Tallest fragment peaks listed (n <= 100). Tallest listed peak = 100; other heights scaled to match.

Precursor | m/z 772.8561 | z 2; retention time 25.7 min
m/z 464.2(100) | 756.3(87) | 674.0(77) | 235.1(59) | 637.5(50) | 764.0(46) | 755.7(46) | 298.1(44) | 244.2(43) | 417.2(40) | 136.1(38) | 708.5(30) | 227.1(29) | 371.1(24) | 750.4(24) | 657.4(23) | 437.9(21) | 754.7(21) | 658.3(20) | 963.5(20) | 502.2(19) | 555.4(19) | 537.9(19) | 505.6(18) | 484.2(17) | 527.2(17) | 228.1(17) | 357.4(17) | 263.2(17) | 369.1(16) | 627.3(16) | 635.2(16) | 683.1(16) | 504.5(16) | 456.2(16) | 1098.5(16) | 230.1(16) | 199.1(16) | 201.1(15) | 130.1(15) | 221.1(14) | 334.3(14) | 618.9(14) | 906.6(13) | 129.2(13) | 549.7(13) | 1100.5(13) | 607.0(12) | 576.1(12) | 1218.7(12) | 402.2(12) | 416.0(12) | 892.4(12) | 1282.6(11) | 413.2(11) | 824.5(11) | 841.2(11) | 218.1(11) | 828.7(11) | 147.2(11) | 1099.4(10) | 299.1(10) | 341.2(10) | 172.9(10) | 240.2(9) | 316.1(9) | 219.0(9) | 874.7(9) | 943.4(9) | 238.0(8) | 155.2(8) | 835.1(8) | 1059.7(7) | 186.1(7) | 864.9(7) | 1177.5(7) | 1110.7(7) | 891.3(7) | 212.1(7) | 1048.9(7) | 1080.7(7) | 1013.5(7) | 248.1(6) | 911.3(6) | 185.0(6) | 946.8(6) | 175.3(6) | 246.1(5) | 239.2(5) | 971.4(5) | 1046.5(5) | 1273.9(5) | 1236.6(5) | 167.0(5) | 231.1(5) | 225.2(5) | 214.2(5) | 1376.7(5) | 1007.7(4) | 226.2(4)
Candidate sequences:
* YVATM[Oxidation]AQQGDPGYK (secure, 99%)
Mods: oxidation on M5
Formula: C67H101N17O23S
Calculated mass: 1543.6977 Da
Share of listed intensity explained: 24%
Bonds covered: 7 of 13
Assignments: 147.2: y1, 464.2: y4, 892.4: y8, 963.5: y9, 1110.7: y10, 1282.6: y12, 263.2: b2, 334.3: b3, 129.2: y1-H2O, 130.1: y1-NH3, 246.1: b2-NH3, 316.1: b3-H2O, 417.2: b4-H2O, 635.2: b6-H2O, 891.3: b8-H2O, 235.1: a2, 764.0: prec-H2O²⁺

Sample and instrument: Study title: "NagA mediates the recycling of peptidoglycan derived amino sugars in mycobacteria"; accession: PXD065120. The sample comes from Mycolicibacterium smegmatis. The sample: material: whole cells; medium: Middlebrook 7H9; time: mid-exponential phase (OD600 0.8); genotype: nagA deletion mutant. Proteolysis: trypsin. Instrument = Orbitrap Fusion. Fragment m/z values are accurate only to about 0.5.